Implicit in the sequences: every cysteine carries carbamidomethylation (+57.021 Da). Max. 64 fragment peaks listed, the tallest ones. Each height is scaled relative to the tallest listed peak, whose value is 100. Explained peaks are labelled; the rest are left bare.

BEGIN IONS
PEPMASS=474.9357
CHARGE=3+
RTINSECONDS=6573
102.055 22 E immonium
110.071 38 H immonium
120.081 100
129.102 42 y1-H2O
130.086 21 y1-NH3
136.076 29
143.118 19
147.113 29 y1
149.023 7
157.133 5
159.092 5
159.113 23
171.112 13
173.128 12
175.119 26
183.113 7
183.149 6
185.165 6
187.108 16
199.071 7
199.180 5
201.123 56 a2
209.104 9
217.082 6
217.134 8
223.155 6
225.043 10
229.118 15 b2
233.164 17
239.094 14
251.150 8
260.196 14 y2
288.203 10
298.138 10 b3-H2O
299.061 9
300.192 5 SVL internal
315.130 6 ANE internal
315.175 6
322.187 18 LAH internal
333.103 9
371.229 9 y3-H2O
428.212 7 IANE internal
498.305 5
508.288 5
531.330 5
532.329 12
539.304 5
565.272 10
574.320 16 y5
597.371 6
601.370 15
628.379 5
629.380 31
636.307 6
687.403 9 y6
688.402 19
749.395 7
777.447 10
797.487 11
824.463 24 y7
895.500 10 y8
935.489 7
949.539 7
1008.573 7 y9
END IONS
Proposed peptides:
* VESVLAHIANEIK [99%]
Backbone bonds with an ion: 8 of 12; Protein match: PCI domain-containing protein (A0A3Q0KVL4); Taxon: Schistosoma mansoni

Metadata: The sample material stems from Schistosoma mansoni. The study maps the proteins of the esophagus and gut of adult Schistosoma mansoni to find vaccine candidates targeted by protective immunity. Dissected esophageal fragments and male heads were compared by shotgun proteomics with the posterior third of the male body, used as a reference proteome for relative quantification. Sample conditions: material: male posterior third (back end); time: adult, 45 days after mouse infection; sex: male. Digestion enzyme: trypsin.